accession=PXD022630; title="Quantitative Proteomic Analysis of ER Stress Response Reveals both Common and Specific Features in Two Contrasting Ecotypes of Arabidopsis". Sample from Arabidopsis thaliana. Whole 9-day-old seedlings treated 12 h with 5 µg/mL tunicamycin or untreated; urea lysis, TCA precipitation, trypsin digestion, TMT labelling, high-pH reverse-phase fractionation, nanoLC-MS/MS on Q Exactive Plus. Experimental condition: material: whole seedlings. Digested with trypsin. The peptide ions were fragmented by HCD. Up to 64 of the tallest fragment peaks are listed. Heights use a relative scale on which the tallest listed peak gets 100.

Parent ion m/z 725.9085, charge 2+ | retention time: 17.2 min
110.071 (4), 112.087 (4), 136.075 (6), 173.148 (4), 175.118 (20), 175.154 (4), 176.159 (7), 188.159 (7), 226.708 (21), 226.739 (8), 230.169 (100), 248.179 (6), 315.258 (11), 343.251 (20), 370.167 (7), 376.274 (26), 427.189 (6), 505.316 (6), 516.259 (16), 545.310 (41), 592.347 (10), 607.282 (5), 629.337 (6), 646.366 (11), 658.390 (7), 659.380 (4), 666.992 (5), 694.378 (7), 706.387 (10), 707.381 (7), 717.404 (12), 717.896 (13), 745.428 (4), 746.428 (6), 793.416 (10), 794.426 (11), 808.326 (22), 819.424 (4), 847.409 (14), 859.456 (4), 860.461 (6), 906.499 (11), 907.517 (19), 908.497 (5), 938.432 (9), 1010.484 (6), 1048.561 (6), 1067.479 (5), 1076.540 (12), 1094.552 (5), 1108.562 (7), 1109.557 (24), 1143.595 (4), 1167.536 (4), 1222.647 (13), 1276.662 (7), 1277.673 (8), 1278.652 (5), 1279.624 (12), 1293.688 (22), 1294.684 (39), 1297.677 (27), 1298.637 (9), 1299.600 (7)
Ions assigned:
- 376.274: y1 +K[TMT6plex]
- 505.316: y2 +E
- 592.347: y3 +S
- 706.387: y4 +N
- 793.416: y5 +S
- 906.499: y6 +L
- 1108.562: y8 +SD
- 343.251: b1 +[TMT6plex]-L
- 545.310: b3 +SD
- 658.390: b4 +L
- 745.428: b5 +S
- 859.456: b6 +N
- 315.258: a1
- 230.169: whole tag
- 707.381: y4 isotope
- 794.426: y5 isotope
Rank 1: [TMT6plex]-LSDLSNSEK[TMT6plex], probability 99%
Chemical formula: C56[13C]8H109N13[15N]2O22
Precursor error: -3.9 ppm
Explained intensity: 37%
Measured neutral mass: 1449.802 Da
Order not shown by the fragments: S2-D3